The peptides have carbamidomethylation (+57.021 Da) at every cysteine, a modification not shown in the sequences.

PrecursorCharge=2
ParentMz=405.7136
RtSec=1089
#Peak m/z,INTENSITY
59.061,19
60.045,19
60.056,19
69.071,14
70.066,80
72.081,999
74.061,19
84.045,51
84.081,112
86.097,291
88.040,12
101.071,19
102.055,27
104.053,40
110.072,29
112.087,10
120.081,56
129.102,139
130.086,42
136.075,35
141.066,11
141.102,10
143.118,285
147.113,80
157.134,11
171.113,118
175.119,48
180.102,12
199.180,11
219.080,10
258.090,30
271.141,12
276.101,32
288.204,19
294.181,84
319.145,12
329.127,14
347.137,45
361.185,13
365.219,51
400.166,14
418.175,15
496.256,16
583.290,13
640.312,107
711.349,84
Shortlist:
#1 VAGSMAFK	near certain
Chemical formula: C36H59N9O10S | Calculated mass: 809.4106 Da | Cleavages seen: 7 of 7 | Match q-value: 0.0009 | Protein: Elongation factor G (fusA, E6MHN5) | Observed mass: 809.413 Da
Matched peaks: imm(V) (72.081), a2 (143.118), y1-H2O (129.102), b2 (171.113), imm(K-NH3) (84.081), y6 (640.312), y7 (711.349), y2 (294.181), y1 (147.113), imm(F) (120.081), y3 (365.219), int. AGSM (347.137), y1-NH3 (130.086), imm(M) (104.053), int. GSM (276.101), int. GSM-H2O (258.090), imm(S) (60.045), y4 (496.256), y5 (583.290), int. SM (219.080)

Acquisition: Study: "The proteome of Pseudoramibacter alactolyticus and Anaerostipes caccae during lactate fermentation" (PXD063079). The study covers Anaerostipes caccae and Pseudoramibacter alactolyticus. Conditions of this sample: material: cells; time: mid-exponential phase. enzyme=trypsin. The fragmentation method was HCD, and the measurements were made on Q Exactive.